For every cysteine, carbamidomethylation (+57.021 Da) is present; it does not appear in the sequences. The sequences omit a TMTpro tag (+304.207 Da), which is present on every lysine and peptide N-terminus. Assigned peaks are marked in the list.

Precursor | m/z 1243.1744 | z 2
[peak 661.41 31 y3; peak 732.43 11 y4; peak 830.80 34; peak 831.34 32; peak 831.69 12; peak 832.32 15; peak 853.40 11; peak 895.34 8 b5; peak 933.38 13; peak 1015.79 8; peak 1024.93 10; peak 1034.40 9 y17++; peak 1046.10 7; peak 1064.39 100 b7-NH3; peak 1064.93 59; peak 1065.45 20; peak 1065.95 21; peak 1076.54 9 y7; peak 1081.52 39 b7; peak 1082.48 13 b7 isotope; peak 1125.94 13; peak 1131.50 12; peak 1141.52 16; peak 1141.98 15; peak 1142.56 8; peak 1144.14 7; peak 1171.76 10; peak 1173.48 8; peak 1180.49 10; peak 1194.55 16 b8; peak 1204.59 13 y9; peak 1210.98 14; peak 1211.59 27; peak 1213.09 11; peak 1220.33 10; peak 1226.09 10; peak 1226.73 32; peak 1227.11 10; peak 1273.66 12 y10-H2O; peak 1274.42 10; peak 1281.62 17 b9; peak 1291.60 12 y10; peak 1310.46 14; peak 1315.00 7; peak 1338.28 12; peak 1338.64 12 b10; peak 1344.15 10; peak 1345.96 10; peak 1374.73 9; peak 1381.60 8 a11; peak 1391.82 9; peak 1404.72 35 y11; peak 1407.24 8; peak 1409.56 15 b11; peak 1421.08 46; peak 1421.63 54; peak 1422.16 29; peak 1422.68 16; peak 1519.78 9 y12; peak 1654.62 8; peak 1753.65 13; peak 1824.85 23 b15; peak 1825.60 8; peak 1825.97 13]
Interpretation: IFSNEADLSGASQEAPLK - firm, 99%
Modifications: only the fixed ones
Monoisotopic mass: 2484.3357 Da
Error: -0.6 ppm
Organism: Macaca mulatta

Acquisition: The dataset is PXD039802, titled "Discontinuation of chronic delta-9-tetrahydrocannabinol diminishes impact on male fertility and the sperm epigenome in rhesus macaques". The sample was taken from Macaca mulatta. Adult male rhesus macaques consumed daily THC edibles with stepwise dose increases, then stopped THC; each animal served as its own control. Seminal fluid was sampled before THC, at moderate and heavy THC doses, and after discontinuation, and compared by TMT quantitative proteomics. The sample: run type: fraction series; material: seminal fluid; mixed conditions: pre-THC, moderate THC, heavy THC and post-discontinuation samples plus pooled reference. Protein digestion was performed with trypsin. MS/MS acquired on Orbitrap Fusion. MS2 resolution: low (0.5 m/z tolerance).